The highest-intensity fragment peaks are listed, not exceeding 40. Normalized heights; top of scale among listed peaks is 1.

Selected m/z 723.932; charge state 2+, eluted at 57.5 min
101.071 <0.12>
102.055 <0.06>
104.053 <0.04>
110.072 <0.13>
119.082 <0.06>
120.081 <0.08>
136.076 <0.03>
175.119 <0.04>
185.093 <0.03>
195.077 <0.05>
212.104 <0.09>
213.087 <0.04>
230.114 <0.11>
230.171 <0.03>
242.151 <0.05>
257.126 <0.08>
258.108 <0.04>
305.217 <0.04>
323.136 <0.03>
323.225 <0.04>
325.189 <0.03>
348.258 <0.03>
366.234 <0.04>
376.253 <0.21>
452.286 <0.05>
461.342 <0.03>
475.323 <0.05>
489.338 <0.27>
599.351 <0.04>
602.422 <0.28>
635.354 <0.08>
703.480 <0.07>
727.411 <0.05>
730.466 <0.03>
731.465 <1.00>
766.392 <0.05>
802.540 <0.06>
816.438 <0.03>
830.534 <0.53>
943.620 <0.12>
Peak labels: 376.253 is b(1), 489.338 is b(2), 602.422 is b(3), 731.465 is b(4), 830.534 is b(5), 943.620 is b(6), 257.126 is y(3)-H2O, 258.108 is y(3)-NH3, 348.258 is a(1), 461.342 is a(2), 802.540 is a(5), 212.104 is internal-QT-H2O, 230.114 is internal-QT, 242.151 is internal-LQ, 101.071 is Q immonium, 102.055 is E immonium, 305.217 is whole tag
Peptide call: (tmtpro)-AILEVLQTQGA (0.99)
Modifications: a TMTpro tag on the N-terminus | Molecular formula: C58[13C]7H112N14[15N]2O20 | Explained intensity: 74% | Bonds covered: 6 of 10 | Taxon: Mus musculus

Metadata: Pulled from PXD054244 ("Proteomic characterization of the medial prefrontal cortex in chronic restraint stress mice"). The sample derives from Mus musculus. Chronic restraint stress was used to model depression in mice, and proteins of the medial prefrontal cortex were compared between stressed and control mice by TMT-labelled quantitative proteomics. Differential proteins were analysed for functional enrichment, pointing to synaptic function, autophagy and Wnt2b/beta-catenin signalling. Experimental condition: material: medial prefrontal cortex. Proteins were proteolysed with trypsin. Run on Orbitrap Fusion Lumos.